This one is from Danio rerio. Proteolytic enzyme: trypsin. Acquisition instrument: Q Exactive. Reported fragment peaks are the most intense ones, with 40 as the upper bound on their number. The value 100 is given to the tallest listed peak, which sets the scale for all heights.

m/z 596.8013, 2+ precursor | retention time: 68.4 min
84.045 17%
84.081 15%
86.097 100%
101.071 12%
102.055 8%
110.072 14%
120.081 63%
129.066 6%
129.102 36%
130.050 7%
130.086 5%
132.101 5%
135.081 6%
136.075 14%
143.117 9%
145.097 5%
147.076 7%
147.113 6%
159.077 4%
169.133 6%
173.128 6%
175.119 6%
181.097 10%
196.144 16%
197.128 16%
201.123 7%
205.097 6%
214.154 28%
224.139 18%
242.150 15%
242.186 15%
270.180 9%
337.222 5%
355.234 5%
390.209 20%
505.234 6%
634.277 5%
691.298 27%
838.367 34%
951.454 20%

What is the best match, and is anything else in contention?
QLIFGEDTGGR
Match probability: 99%

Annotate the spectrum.
immonium L/I at 86.097, immonium F at 120.081, y8 at 838.367, a2 at 214.154, y7 at 691.298, y9 at 951.454, y4 at 390.209, b2-H2O at 224.139, immonium E-H2O at 84.045, b2 at 242.150, a1 at 101.071, immonium E at 102.055, y5 at 505.234, FG internal at 205.097, y1 at 175.119, b3 at 355.234, y6 at 634.277, b3-H2O at 337.222, TG internal at 159.077

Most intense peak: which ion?
m/z 86.097 is labelled immonium L/I, which refers to the immonium ion of leucine or isoleucine.

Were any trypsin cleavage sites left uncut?
There are none.

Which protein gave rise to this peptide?
Calpain-12 isoform X1 (capn12, A0A8M2BLA7), residues 597 to 607.

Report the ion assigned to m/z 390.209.
What appears at m/z 390.209 is y4, namely the last 4 residues (TGGR), charge 1+.